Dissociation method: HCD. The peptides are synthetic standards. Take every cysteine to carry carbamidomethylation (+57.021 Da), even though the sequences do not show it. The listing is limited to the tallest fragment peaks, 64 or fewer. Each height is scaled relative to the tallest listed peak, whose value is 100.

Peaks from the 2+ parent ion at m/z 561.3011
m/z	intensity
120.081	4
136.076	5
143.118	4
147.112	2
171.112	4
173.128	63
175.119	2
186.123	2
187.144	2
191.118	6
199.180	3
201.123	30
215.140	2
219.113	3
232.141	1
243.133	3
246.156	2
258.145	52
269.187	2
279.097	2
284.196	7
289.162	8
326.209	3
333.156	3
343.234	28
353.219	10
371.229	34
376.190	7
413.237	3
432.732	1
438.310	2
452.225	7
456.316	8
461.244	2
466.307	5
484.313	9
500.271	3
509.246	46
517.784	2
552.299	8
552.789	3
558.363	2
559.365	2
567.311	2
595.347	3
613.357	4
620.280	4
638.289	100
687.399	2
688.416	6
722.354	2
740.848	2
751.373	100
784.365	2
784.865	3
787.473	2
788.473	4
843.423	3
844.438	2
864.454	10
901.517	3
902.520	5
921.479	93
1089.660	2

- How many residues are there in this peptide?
  11 amino acid residues.

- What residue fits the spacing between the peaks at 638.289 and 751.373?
  They sit 113.084 apart, and that matches leucine or isoleucine (L/I) (residue mass 113.084).

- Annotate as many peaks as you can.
  136.076 → immonium Y
143.118 → int(LG-CO)
171.112 → int(LG)
173.128 → a2
175.119 → y1
201.123 → b2
215.140 → int(IE-CO)
232.141 → y2
243.133 → int(IE)
258.145 → b3
284.196 → int(LGL)
289.162 → y3
343.234 → a4
353.219 → b4-H2O
371.229 → b4
376.190 → y7^2
413.237 → int(GLIE)
432.732 → y8^2
452.225 → y4
456.316 → a5
461.244 → y9^2
466.307 → b5-H2O
484.313 → b5
509.246 → y5
517.784 → y10^2
552.299 → parent-H2O^2
552.789 → parent-NH3^2
595.347 → b6-H2O
613.357 → b6
620.280 → y6-H2O
638.289 → y6
751.373 → y7
864.454 → y8
921.479 → y9

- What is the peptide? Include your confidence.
  SLGLIEGYGGR [0.99]

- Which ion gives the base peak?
  That peak, m/z 751.373, is y7: the last 7 residues (IEGYGGR), charge 1+.

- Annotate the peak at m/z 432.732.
  The peak at m/z 432.732 is y8^2: the last 8 residues (LIEGYGGR), charge 2+.

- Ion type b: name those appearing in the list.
  b2, b3, b4, b5 and b6.